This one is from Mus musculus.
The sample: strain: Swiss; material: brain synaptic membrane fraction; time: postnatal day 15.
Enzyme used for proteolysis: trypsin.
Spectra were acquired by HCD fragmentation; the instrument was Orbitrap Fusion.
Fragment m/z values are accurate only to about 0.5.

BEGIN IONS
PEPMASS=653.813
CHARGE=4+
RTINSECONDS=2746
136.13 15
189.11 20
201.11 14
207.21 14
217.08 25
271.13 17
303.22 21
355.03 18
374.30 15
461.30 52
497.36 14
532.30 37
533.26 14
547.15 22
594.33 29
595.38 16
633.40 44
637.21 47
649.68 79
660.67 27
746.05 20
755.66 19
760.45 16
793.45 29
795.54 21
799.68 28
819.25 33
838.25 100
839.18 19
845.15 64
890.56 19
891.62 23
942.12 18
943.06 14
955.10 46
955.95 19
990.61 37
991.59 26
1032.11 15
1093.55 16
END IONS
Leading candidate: AYNHHIQELQREMEEATASAQR
Match confidence: near certain, 99%
Lower-ranked matches: n/a
Modifications: none
Elemental formula: C108H170N36O38S
Calculated mass: 2611.2197 Da
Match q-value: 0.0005
Taxon: Mus musculus
Observed mass: 2611.223 Da
Order not shown by the fragments: A1-Y2, H4-E12, M13-E14, Q21-R22
Assignments: 303.22 -> y2, 374.30 -> y3, 461.30 -> y4, 532.30 -> y5, 633.40 -> y6, 1093.55 -> y10, 755.66 -> y19 3+, 793.45 -> y20 3+, 760.45 -> b12 2+, 890.56 -> b14 2+, 594.33 -> b14 3+, 955.10 -> b15 2+, 637.21 -> b15 3+, 990.61 -> b16 2+, 217.08 -> b2-H2O, 1032.11 -> b17-H2O 2+, 207.21 -> a2, 649.68 -> precursor-H2O 4+, 136.13 -> Imm-Y, 533.26 -> y5 iso1